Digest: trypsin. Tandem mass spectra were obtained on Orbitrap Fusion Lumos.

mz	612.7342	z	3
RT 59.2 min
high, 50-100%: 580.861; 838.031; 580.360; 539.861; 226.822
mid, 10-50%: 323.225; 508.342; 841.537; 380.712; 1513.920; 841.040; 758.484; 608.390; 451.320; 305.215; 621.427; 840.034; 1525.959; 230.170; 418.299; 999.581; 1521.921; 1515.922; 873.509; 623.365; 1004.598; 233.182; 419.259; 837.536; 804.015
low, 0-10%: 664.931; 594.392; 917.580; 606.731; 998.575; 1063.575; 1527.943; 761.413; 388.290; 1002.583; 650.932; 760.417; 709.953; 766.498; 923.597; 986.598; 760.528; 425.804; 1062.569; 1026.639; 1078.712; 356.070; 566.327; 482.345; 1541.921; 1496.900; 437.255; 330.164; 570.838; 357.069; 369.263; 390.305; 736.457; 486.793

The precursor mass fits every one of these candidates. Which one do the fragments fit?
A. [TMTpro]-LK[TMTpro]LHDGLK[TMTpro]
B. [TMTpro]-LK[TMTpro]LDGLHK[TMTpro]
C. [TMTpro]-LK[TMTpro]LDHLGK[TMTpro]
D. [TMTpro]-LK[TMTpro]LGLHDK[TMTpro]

Answer: C, [TMTpro]-LK[TMTpro]LDHLGK[TMTpro].

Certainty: 0.99
Annotation:
305.215,whole tag
390.305,a1
418.299,b1
425.804,b2++
437.255,y5++
451.320,y1
482.345,b3++
508.342,y2
539.861,b4++
606.731,p-H2O+++
608.390,b5++
621.427,y3
664.931,b6++
709.953,y7++
758.484,y4
873.509,y5
986.598,y6
1078.712,b4